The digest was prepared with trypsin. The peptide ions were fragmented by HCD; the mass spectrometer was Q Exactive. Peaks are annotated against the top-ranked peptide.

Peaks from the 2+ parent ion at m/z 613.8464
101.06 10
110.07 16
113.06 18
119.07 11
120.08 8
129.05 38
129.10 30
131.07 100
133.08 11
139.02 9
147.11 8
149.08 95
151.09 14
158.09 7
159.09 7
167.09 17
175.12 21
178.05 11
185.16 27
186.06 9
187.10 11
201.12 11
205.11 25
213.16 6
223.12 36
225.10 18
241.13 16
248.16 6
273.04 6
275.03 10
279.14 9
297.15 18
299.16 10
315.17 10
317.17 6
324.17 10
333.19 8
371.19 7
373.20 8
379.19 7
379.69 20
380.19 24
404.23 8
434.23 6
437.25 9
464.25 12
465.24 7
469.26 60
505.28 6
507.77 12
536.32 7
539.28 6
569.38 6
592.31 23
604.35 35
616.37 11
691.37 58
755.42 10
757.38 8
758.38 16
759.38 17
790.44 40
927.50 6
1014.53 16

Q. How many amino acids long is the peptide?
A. Residue count: 12.

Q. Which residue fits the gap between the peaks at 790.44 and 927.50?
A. Delta = 137.06; match: histidine (H) (residue mass 137.06).

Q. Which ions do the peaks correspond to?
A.
175.12: y1
434.23: y4
505.28: y5
592.31: y6
691.37: y7
790.44: y8
927.50: y9
464.25: y9^2+
1014.53: y10
507.77: y10^2+
213.16: b2
437.25: b4
536.32: b5
158.09: y1-NH3
185.16: a2
324.17: int. VSH
110.07: immonium H

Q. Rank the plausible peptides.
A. LVSHVVSAATSR
Assignment confidence: 99%

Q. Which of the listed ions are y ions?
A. y1, y4, y5, y6, y7, y8, y9 and y10.

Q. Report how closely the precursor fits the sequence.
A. With a calculated m/z of 613.8462, the error comes to +0.3 ppm.

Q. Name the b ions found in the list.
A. b2, b4 and b5.

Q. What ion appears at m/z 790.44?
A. At m/z 790.44: y8, corresponding to the last 8 residues (VVSAATSR), charge 1+.